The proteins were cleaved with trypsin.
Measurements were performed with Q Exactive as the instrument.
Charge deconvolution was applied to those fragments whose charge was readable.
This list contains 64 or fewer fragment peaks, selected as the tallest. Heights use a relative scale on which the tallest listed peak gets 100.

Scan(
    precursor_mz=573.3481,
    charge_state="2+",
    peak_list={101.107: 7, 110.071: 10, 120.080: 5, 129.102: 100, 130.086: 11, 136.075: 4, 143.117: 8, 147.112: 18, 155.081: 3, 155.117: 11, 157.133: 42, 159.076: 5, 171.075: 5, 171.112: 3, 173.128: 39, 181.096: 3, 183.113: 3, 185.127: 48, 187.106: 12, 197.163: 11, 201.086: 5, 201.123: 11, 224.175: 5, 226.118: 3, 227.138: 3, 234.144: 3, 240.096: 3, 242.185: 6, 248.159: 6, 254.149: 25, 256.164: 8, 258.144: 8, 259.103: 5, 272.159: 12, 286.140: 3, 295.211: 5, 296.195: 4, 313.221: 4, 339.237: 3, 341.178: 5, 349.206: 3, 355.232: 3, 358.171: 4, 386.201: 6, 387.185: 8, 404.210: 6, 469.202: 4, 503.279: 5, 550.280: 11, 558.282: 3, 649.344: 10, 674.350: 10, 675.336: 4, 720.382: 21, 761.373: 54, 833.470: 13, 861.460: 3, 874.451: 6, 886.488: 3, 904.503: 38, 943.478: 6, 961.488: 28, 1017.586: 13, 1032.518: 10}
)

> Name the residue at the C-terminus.
Lysine, i.e. K.

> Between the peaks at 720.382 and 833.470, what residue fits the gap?
A gap of 113.088 fits leucine or isoleucine (L/I), residue mass 113.084.

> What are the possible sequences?
KLALAVSNTTK
Posterior probability: 0.99

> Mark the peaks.
a1 = 101.107; y1-H2O = 129.102; y1-NH3 = 130.086; y1 = 147.112; b2-H2O = 224.175; b2 = 242.185; y2 = 248.159; internal-ALA = 256.164; internal-AVS = 258.144; b3-H2O = 295.211; b3-NH3 = 296.195; b3 = 313.221; y3 = 349.206; internal-ALAV = 355.232; y5 = 550.280; y6 = 649.344; y7 = 720.382; y8 = 833.470; y9-H2O = 886.488; y9 = 904.503; y10 = 1017.586

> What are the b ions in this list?
b2 and b3.

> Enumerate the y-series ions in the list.
y1, y2, y3, y5, y6, y7, y8, y9 and y10.

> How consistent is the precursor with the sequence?
The error is +0.1 ppm relative to the theoretical m/z of 573.3481.

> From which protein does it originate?
Ribosomal eL28/Mak16 domain-containing protein (DASC09_021570, A0AAV5QJP6, Saccharomycopsis crataegensis), residues 91 to 101.